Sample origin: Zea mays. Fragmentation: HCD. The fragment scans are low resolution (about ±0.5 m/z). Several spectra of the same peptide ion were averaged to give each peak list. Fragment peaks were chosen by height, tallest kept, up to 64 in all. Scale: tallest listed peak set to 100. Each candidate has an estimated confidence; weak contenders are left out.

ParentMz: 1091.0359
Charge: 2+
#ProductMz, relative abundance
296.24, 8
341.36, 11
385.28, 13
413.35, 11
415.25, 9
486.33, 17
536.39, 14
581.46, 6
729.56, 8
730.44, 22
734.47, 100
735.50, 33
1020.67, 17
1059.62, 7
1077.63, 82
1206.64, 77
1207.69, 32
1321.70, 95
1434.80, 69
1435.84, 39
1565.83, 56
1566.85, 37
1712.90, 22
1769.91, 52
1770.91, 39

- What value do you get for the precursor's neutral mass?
  With 1.00728 as the proton mass, (m/z − 1.00728) × 2 = 2180.057 Da.

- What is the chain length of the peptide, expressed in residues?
  Its length is 20 residues.

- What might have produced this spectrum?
  ALNIGFMLDEGQASPTDVFR
Posterior probability: 99%

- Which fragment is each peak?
  536.39 -> y4 | 734.47 -> y6 | 1020.67 -> y9 | 1077.63 -> y10 | 1206.64 -> y11 | 1321.70 -> y12 | 1434.80 -> y13 | 1565.83 -> y14 | 1712.90 -> y15 | 1769.91 -> y16 | 581.46 -> b11^2 | 1059.62 -> y10-H2O | 729.56 -> b7-H2O | 730.44 -> b7-NH3 | 735.50 -> y6 M+1 | 1207.69 -> y11 M+1 | 1435.84 -> y13 M+1 | 1566.85 -> y14 M+1 | 1770.91 -> y16 M+1

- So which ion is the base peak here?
  m/z 734.47: y6, the last 6 residues (PTDVFR), charge 1+.